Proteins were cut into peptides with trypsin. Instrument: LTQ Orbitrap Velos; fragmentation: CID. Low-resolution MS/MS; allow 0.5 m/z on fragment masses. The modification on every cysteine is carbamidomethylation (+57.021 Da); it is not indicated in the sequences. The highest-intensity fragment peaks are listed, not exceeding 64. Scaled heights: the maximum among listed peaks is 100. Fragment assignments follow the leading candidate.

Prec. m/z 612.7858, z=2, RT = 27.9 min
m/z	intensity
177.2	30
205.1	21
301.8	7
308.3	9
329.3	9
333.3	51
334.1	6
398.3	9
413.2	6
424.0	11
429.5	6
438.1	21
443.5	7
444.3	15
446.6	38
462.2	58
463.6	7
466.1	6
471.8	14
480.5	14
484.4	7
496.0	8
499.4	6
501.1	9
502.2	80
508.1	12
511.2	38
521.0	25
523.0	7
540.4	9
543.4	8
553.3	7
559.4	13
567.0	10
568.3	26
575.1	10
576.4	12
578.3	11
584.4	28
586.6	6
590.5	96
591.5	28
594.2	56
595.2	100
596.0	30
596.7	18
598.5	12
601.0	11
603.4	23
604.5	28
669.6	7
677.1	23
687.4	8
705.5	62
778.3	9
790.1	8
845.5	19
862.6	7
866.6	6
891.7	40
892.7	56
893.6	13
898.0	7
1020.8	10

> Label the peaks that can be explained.
333.3: y3
462.2: y4
590.5: y5
705.5: y6
891.7: y7
446.6: y7++
1020.8: y8
511.2: y8++
584.4: y9++
205.1: b2
892.7: b7
444.3: y4-H2O
687.4: y6-H2O
177.2: a2
591.5: y5 13C
893.6: b7 13C

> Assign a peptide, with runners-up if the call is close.
GFEWDKEGTR - 99%

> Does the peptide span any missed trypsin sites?
Total missed: 1 (after K6).

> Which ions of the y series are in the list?
y3, y4, y5, y6, y7, y8 and y9.

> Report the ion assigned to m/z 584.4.
m/z 584.4 = y9++; the last 9 residues (FEWDKEGTR), charge 2+.

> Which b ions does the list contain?
b2 and b7.